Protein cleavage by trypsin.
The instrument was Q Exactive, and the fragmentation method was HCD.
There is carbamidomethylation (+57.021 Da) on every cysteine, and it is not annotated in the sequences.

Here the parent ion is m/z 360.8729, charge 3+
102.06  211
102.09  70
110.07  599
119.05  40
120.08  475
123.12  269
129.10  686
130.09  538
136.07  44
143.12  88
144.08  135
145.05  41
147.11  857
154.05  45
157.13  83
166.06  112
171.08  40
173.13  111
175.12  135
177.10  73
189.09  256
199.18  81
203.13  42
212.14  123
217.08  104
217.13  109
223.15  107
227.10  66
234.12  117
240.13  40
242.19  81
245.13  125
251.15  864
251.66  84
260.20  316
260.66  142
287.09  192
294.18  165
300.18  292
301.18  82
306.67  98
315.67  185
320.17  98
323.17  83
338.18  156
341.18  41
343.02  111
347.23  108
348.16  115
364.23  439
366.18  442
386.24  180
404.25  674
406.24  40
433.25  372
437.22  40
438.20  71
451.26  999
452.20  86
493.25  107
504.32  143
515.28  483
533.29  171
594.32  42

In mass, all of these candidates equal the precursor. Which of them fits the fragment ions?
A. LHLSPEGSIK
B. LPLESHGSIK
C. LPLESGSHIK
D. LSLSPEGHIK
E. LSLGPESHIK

Option A. Matches (b and y ions) = 9 for A, 4 for B, 2 for C, 2 for D and 2 for E.

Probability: 0.99
Assigned peaks: 102.06 -> imm. E, 110.07 -> imm. H, 129.10 -> y1-18, 130.09 -> y1-17, 147.11 -> y1, 217.13 -> b4-18^2, 223.15 -> a2, 227.10 -> int PE, 242.19 -> y2-18, 251.15 -> b2, 260.20 -> y2, 306.67 -> y6-18^2, 315.67 -> y6^2, 320.17 -> int HLS-18, 338.18 -> int HLS, 347.23 -> y3, 364.23 -> b3, 386.24 -> y4-18, 404.25 -> y4, 433.25 -> b4-18, 451.26 -> b4, 515.28 -> y5-18, 533.29 -> y5